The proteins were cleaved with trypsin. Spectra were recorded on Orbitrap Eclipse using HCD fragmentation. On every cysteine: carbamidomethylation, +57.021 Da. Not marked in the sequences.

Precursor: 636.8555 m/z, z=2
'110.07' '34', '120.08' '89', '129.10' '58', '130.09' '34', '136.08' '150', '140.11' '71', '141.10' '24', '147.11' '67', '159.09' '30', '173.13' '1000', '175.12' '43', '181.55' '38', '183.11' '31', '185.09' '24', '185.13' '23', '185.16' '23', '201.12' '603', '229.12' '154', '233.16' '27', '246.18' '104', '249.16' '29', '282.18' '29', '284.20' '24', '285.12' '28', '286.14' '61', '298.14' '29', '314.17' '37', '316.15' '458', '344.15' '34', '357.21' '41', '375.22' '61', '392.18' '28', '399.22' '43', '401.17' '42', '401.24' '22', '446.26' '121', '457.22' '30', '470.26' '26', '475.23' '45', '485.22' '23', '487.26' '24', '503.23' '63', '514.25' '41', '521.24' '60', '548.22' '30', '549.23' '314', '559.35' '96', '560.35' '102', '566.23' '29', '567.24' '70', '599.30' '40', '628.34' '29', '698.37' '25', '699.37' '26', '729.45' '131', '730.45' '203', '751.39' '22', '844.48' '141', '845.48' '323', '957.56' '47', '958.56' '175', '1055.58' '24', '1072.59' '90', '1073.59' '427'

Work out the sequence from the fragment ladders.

Charge 2+ and m/z 636.8555 put the neutral mass of the precursor at 1271.696 Da.

y ions, from the C-terminus, starting at water plus a proton (19.018):
y1 147.11: +128.09 = K
y2 246.18: +99.07 = V
y3 375.22: +129.04 = E
y4 446.26: +71.04 = A
y5 559.35: +113.09 = L/I
y7 729.45: +170.10 = possibly A + V, or G + L/I
y8 844.48: +115.03 = D
y9 957.56: +113.08 = L/I
y10 1072.59: +115.03 = D
The last y ion falls 200.11 short of MH+, which corresponds to possibly L/I + S, or T + V

The b series is read from the N-terminus and starts from a proton (1.007):
b2 201.12: +200.11 = possibly L/I + S, or T + V
b3 316.15: +115.03 = D

That gives {200.11}DLD{170.10}LAEVK; these steps do not settle the rest. Each L may be isoleucine.

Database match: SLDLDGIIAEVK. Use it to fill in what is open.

200.11: SL, 200.116 by calculation
170.10: GI, 170.106 by calculation
The whole peptide comes to 1271.697 Da, against 1271.696 measured.

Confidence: 99%
Peak identities: y1 (147.11) | y2 (246.18) | y3 (375.22) | y4 (446.26) | y5 (559.35) | y7 (729.45) | y8 (844.48) | y9 (957.56) | y10 (1072.59) | b2 (201.12) | b3 (316.15) | y1-H2O (129.10) | y1-NH3 (130.09) | y3-H2O (357.21) | b2-H2O (183.11) | b3-H2O (298.14) | a2 (173.13) | p-NH3++ (628.34) | internal IA (185.13) | internal LD (229.12) | internal GII (284.20) | internal LDG (286.14) | internal IAE (314.17) | internal DLD (344.15) | internal LDGI (399.22) | internal DLDG (401.17)